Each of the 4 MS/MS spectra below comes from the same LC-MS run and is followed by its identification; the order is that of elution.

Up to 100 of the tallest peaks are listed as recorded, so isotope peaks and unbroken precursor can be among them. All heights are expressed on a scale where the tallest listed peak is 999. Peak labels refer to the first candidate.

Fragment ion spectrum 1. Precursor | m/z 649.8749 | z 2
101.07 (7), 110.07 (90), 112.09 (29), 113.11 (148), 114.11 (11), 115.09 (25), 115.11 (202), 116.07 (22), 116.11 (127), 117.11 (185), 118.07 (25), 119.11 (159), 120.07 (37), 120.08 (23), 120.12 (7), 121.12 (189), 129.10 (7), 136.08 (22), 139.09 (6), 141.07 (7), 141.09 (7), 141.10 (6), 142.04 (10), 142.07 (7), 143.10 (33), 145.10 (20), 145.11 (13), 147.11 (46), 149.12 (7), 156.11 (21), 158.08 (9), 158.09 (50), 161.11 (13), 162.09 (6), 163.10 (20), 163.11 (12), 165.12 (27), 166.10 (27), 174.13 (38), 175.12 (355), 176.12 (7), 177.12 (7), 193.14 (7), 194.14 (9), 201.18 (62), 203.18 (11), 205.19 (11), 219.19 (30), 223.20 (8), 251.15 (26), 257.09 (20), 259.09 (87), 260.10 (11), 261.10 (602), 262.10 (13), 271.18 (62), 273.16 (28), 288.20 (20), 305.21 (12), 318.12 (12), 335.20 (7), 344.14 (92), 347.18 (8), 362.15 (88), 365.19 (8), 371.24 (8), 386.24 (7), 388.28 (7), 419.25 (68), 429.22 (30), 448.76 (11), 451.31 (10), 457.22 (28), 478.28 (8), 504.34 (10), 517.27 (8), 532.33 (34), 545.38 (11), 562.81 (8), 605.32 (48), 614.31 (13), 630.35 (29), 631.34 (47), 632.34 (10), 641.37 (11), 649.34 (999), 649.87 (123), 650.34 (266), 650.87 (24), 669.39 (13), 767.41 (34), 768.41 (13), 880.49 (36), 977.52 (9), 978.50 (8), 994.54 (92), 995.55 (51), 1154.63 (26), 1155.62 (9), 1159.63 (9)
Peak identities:
mz,ion
175.12,y1
517.27,y4
630.35,y5
767.41,y6
880.49,y7
419.25,b1
532.33,b2
669.39,b3
448.76,b5^2+
158.09,y1-17
504.34,a2
641.37,prec-17^2+
649.87,prec^2+
365.19,int HLN
478.28,int IHLN
110.07,immonium H
112.09,immonium R-17
113.11,tag reporter
114.11,tag reporter
115.11,tag reporter
116.11,tag reporter
117.11,tag reporter
119.11,tag reporter
120.12,tag reporter
121.12,tag reporter
176.12,y1 M+1
768.41,y6 M+1
Top candidate: [iTRAQ8plex]-NIHLNLDR
Confidence: 98%
PTMs: an iTRAQ 8-plex tag on the N-terminus; Bond coverage: 6 of 7; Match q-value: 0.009; Observed mass: 1297.735 Da

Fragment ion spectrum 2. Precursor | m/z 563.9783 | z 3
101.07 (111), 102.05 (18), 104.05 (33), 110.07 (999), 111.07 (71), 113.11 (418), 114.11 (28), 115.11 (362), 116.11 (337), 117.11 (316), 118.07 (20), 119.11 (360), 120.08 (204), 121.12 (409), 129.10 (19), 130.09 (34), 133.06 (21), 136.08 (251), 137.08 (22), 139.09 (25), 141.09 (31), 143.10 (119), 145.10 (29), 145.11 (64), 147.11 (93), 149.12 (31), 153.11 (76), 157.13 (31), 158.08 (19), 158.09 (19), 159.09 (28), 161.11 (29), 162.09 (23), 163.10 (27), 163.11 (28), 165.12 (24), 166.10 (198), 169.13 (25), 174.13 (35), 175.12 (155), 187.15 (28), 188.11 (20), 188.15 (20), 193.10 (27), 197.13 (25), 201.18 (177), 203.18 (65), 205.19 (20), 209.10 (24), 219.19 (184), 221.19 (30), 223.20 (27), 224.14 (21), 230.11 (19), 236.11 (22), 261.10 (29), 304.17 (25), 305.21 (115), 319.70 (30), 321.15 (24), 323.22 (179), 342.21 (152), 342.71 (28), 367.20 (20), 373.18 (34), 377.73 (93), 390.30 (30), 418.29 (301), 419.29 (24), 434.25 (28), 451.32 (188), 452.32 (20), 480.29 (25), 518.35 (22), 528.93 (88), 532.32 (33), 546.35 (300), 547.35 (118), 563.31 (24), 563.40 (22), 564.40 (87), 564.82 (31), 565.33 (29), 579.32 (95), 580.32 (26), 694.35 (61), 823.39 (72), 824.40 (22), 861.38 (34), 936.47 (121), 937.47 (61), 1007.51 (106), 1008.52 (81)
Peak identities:
mz,ion
175.12,y1
579.32,y4
694.35,y5
823.39,y6
936.47,y7
1007.51,y8
418.29,b1
546.35,b2
342.21,b3^2+
377.73,b4^2+
158.09,y1-17
321.15,y2-17
390.30,a1
518.35,a2
209.10,int HA
101.07,immonium Q
102.05,immonium E
110.07,immonium H
136.08,immonium Y
305.21,tag ion
113.11,tag reporter
114.11,tag reporter
115.11,tag reporter
116.11,tag reporter
117.11,tag reporter
119.11,tag reporter
121.12,tag reporter
111.07,immonium H M+1
137.08,immonium Y M+1
342.71,b3^2+ M+1
419.29,b1 M+1
547.35,b2 M+1
580.32,y4 M+1
824.40,y6 M+1
937.47,y7 M+1
1008.52,y8 M+1
Top candidate: [iTRAQ8plex]-LQHALEDQIYR
Confidence: 99%
PTMs: an iTRAQ 8-plex tag on the N-terminus; Bond coverage: 8 of 10; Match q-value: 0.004; Observed mass: 1688.913 Da

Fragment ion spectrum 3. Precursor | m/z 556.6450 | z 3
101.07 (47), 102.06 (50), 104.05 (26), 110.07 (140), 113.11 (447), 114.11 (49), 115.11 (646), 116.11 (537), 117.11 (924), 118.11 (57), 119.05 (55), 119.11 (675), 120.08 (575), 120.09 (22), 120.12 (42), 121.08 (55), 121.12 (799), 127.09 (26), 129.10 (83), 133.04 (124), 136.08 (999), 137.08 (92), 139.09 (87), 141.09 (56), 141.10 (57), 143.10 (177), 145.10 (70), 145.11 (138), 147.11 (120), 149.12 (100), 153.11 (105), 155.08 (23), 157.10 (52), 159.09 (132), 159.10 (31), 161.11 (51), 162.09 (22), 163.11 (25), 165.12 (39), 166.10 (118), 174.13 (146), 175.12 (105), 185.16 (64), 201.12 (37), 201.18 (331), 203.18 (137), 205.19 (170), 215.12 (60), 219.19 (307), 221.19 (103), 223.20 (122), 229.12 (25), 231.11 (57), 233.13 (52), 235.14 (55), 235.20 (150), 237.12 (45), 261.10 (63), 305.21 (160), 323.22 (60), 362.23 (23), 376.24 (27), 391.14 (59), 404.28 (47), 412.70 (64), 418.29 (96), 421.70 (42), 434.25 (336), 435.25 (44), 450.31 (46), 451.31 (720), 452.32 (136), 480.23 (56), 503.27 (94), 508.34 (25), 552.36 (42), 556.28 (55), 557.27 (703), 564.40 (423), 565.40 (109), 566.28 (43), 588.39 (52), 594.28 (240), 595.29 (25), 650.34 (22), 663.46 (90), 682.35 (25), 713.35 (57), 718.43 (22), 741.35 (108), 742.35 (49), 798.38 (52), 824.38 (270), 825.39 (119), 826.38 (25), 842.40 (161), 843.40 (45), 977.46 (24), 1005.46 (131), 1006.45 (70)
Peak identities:
mz,ion
451.31,y1
564.40,y2
663.46,y3
434.25,b1
594.28,b2
741.35,b3
842.40,b4
1005.46,b5
824.38,b4-18
713.35,a3
977.46,a5
102.06,immonium E
133.04,immonium C(cam)
136.08,immonium Y
305.21,tag ion
113.11,tag reporter
114.11,tag reporter
115.11,tag reporter
116.11,tag reporter
117.11,tag reporter
118.11,tag reporter
119.11,tag reporter
120.12,tag reporter
121.12,tag reporter
137.08,immonium Y M+1
435.25,b1 M+1
452.32,y1 M+1
565.40,y2 M+1
595.29,b2 M+1
742.35,b3 M+1
825.39,b4-18 M+1
826.38,b4-18 M+2
843.40,b4 M+1
Top candidate: [iTRAQ8plex]-EC[Carbamidomethyl]FTYVLK[iTRAQ8plex]
Confidence: 99%
PTMs: an iTRAQ 8-plex tag on the N-terminus, carbamidomethylation on C2 and an iTRAQ 8-plex tag on K8; Bond coverage: 7 of 7; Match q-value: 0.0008; Observed mass: 1666.913 Da

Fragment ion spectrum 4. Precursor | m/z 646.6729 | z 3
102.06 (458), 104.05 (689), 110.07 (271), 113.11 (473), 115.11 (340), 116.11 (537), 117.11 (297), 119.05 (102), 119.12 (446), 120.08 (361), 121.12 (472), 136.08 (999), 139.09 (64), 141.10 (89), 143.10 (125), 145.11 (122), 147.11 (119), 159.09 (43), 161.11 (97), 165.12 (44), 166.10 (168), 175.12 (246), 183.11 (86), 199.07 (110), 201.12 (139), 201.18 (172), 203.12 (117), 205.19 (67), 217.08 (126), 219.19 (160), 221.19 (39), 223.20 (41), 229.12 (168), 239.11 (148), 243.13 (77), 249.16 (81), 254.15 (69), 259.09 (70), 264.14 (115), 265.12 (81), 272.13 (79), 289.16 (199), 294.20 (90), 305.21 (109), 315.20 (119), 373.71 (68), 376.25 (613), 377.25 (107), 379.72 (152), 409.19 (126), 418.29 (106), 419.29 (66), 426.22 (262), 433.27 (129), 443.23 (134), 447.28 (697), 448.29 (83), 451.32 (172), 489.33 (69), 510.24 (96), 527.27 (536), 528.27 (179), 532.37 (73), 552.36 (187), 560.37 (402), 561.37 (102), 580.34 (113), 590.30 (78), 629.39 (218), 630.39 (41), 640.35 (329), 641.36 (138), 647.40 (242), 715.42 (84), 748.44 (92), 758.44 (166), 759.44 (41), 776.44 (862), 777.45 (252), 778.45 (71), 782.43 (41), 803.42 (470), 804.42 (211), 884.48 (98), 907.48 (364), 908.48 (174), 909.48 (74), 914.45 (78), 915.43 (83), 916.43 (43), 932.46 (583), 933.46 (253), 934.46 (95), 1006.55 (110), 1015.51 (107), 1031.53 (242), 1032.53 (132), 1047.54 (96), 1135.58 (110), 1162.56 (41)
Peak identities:
mz,ion
175.12,y1
289.16,y2
426.22,y3
527.27,y4
264.14,y4^2+
640.35,y5
803.42,y6
932.46,y7
1031.53,y8
1162.56,y9
376.25,b1
447.28,b2
560.37,b3
776.44,b5
907.48,b6
1006.55,b7
1135.58,b8
272.13,y2-17
409.19,y3-17
510.24,y4-17
914.45,y7-18
915.43,y7-17
629.39,b4-18
758.44,b5-18
419.29,a2
532.37,a3
748.44,a5
183.11,int LS-18
199.07,int SE-18
201.12,int LS
217.08,int SE
229.12,int VE
239.11,int TH
102.06,immonium E
104.05,immonium M
110.07,immonium H
136.08,immonium Y
305.21,tag ion
113.11,tag reporter
115.11,tag reporter
116.11,tag reporter
117.11,tag reporter
119.12,tag reporter
121.12,tag reporter
377.25,b1 M+1
448.29,b2 M+1
528.27,y4 M+1
561.37,b3 M+1
630.39,b4-18 M+1
641.36,y5 M+1
759.44,b5-18 M+1
777.45,b5 M+1
778.45,b5 M+2
804.42,y6 M+1
908.48,b6 M+1
909.48,b6 M+2
916.43,y7-17 M+1
933.46,y7 M+1
934.46,y7 M+2
1032.53,y8 M+1
Top candidate: [iTRAQ8plex]-AALSEMVEYITHNR
Confidence: 99%
PTMs: an iTRAQ 8-plex tag on the N-terminus; Bond coverage: 12 of 13; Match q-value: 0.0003; Observed mass: 1936.997 Da

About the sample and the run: Proteins were cut into peptides with trypsin. Spectrometer: Q Exactive.